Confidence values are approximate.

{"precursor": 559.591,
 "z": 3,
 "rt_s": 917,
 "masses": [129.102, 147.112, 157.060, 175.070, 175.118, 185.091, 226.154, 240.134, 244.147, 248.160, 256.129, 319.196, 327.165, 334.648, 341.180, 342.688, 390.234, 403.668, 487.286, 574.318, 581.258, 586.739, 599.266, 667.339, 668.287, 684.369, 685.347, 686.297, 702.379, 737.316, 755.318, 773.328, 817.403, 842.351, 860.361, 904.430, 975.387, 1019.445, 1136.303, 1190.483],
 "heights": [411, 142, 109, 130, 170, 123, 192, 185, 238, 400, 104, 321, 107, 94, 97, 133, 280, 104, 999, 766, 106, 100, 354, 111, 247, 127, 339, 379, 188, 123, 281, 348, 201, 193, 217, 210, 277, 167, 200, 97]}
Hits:
  KPEEDSSSN[Deamidated]QSPAATK (very high)
Backbone bonds with an ion: 12 of 15; Protein match: Reticulon-1 (RTN1, Q16799); Protein's organism: Homo sapiens; Neutral mass: 1675.751 Da; Order taken from the database: K1-P2, E3-D5
Assigned peaks: 147.112 [y1], 248.160 [y2], 319.196 [y3], 390.234 [y4], 487.286 [y5], 244.147 [y5(2+)], 574.318 [y6], 702.379 [y7], 817.403 [y8], 904.430 [y9], 226.154 [b2], 599.266 [b5], 686.297 [b6], 773.328 [b7], 860.361 [b8], 975.387 [b9], 1190.483 [b11], 129.102 [y1-H2O], 684.369 [y7-H2O], 685.347 [y7-NH3], 342.688 [y7-H2O(2+)], 581.258 [b5-H2O], 668.287 [b6-H2O], 334.648 [b6-H2O(2+)], 755.318 [b7-H2O], 842.351 [b8-H2O], 586.739 [b11-H2O(2+)], 157.060 [internal SS-H2O], 175.070 [internal SS], 185.091 [internal SP], 240.134 [internal PAA], 256.129 [internal SPA], 327.165 [internal SPAA], 341.180 [internal PAAT]

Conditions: organism=Homo sapiens. Sample conditions: clinical group: histologically normal; time: adult; material: platelets; extract: SDS-PAGE gel protein fractionation; method: gel fractionation, LTQ Orbitrap Elite; fraction: 05. Proteolysis was carried out with trypsin. Peptide fragmentation: HCD.